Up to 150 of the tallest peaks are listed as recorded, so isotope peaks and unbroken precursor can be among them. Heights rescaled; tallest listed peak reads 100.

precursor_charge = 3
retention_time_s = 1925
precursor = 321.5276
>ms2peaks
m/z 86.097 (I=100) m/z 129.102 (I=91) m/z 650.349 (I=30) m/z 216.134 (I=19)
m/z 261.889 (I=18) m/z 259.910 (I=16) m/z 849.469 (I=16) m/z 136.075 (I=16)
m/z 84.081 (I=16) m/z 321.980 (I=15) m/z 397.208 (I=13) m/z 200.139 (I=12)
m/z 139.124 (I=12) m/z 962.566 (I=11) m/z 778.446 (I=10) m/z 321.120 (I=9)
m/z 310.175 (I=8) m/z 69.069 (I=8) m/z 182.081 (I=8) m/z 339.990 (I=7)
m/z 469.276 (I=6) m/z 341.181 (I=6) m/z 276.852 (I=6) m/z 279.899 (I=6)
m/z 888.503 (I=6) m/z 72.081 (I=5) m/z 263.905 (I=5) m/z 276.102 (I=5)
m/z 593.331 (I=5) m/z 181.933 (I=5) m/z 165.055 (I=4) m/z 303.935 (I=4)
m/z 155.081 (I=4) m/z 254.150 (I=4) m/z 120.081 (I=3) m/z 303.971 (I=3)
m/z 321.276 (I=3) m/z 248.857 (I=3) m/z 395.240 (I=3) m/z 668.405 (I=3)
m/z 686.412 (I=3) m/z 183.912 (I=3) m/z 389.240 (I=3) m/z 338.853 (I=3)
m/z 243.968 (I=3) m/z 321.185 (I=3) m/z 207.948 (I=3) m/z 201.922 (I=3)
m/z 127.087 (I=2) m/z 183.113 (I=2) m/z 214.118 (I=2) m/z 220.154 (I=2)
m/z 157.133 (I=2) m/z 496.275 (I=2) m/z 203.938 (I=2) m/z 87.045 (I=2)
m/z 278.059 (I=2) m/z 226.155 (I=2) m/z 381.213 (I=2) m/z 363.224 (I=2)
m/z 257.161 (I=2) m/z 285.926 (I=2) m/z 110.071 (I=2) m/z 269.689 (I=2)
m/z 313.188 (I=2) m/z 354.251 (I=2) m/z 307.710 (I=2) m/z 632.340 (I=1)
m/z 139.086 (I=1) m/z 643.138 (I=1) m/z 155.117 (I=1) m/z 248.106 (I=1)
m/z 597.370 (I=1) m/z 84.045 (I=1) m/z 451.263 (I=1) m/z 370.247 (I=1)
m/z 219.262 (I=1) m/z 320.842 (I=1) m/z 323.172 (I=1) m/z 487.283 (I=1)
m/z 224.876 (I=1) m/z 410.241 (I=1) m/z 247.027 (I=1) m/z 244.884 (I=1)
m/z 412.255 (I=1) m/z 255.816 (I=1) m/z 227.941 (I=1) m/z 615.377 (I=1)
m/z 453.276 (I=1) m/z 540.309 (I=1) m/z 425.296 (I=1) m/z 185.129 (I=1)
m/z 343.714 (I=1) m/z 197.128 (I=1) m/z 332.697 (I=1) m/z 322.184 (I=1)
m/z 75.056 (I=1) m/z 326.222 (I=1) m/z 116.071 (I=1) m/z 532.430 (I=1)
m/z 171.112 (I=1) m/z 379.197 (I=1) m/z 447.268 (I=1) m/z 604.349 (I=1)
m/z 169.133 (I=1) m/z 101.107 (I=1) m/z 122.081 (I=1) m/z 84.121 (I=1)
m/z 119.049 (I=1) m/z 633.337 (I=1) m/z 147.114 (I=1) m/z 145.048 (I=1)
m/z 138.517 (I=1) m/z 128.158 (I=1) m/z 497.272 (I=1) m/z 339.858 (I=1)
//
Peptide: IAKGPVSKY
Estimated probability: 99%
Molecular formula: C45H75N11O12
Theoretical neutral mass: 961.5597 Da
Explained intensity: 39%
Taxon: Homo sapiens
Residues whose order the peaks leave open: I1-A2
Peak labels: 72.081 immonium V, 84.081 immonium K-NH3, 86.097 immonium L/I, 101.107 immonium K, 136.075 immonium Y, 157.133 a2+, 182.081 y1+, 185.129 b2+, 254.150 int GPV, 257.161 int AKG, 310.175 y2+, 341.181 int GPVS, 370.247 b4+, 379.197 y3-H2O+, 381.213 y7-NH3++, 397.208 y3+, 412.255 int PVSK, 496.275 y4+, 593.331 y5+, 632.340 y6-H2O+, 650.349 y6+, 778.446 y7+, 962.566 p+

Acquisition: organism=Homo sapiens. Experimental condition: extract: MHC class I immunoprecipitated peptides. The peptides were analyzed without enzymatic digestion. The mass spectrometer used for acquisition was orbitrap.